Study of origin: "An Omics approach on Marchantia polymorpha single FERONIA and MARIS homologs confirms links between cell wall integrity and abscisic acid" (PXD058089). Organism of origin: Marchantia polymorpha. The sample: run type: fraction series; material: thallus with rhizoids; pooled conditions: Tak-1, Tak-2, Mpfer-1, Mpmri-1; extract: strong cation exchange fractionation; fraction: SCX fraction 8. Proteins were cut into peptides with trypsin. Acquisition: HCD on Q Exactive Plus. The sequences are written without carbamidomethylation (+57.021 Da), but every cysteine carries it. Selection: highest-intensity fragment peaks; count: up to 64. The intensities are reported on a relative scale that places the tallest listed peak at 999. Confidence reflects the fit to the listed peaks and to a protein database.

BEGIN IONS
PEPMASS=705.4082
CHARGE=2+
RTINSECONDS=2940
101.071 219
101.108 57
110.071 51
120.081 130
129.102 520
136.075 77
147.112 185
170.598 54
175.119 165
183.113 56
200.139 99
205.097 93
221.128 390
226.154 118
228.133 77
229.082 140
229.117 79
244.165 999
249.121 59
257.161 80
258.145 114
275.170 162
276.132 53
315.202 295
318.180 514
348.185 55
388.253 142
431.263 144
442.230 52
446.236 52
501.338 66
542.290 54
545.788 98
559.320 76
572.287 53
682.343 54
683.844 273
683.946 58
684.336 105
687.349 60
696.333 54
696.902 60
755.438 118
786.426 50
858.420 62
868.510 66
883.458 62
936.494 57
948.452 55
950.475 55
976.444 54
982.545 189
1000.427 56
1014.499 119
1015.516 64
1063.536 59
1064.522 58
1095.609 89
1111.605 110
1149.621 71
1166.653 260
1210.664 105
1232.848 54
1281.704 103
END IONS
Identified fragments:
- y2, 244.165
- y1-H2O, 129.102
- y3, 315.202
- b11, 1166.653
- y1, 147.112
- y7, 755.438
- y2-H2O, 226.154
- y10, 1111.605
- y11, 1210.664
- y12, 1281.704
- b2, 200.139
- b10, 1095.609
- b11-NH3, 1149.621
- y8, 868.510
- b8, 883.458
- precursor-NH3++, 696.902
- a1, 101.108
- b2-NH3, 183.113
- b5, 542.290
- b8++, 442.230
Candidates: {"KAVENINNVLAPK": "99%"}
PTMs: none | Elemental formula: C62H108N18O19 | Mass error: -1.4 ppm | Explained intensity: 43% | Backbone bonds with an ion: 9 of 12 | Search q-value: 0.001 | Taxon: Marchantia polymorpha | Order not shown by the fragments: E4-N5, V9-L10